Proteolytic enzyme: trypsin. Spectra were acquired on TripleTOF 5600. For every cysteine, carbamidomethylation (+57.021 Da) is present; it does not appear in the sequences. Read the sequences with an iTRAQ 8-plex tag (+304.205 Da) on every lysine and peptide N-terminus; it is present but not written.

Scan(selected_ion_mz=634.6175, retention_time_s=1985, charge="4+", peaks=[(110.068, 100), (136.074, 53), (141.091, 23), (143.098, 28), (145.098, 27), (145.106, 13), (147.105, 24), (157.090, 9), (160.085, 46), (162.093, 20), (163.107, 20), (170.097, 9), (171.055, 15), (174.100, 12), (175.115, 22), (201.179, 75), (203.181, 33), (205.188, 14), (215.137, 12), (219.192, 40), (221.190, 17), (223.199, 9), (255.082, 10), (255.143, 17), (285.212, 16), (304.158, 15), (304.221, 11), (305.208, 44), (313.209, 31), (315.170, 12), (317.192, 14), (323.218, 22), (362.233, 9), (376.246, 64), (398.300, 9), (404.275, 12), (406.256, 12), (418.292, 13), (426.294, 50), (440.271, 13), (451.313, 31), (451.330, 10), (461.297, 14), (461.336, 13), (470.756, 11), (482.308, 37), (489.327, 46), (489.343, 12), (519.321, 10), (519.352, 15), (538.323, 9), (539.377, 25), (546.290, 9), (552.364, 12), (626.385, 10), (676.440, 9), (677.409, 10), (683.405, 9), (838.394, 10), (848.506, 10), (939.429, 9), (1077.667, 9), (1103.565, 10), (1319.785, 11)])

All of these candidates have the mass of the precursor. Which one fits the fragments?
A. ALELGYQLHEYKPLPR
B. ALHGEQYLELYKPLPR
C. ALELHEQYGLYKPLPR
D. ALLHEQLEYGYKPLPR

Which one? B, ALHGEQYLELYKPLPR.

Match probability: 0.99
Ions assigned: imm. H = 110.068, imm. Y = 136.074, y1+ = 175.115, y2-NH3+ = 255.143, whole tag = 305.208, b1+ = 376.246, a2+ = 461.336, b6++ = 470.756, y4+ = 482.308, b2+ = 489.327, b3+ = 626.385, b4+ = 683.405, y6+ = 1077.667, b7+ = 1103.565, y8+ = 1319.785